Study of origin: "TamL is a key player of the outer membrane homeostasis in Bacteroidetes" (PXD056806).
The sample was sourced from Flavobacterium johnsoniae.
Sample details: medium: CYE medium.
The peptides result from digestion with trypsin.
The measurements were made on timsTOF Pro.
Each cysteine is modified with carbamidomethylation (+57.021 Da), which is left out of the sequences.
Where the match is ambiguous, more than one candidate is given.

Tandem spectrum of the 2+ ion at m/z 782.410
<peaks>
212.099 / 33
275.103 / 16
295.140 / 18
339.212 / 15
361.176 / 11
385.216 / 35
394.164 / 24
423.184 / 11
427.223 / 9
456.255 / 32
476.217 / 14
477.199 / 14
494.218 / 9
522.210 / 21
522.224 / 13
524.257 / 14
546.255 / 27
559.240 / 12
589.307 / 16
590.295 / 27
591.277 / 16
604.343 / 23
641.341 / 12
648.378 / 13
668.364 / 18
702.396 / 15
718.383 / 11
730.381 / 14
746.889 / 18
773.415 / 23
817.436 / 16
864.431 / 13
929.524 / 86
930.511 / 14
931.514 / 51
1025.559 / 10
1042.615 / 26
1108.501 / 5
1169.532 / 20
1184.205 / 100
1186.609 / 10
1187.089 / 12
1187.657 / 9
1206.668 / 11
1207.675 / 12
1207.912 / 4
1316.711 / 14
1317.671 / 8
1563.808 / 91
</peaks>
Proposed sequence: AGTEYLLNVFAHTK
Chance of being right: 99%
Other candidates: none
Chemical formula: C72H110N18O21
Theoretical neutral mass: 1562.8093 Da
Matched intensity: 35%
Precursor neutral mass: 1562.805 Da
Explained peaks:
- 385.216: y3
- 456.255: y4
- 702.396: y6
- 929.524: y8
- 1042.615: y9
- 718.383: y12++
- 746.889: y13++
- 522.224: b5
- 1025.559: y9-NH3
- 1187.657: y10-H2O
- 1316.711: y11-H2O
- 1317.671: y11-NH3
- 212.099: b3-H2O
- 730.381: b7-H2O
- 773.415: prec-H2O++
- 394.164: int. TEY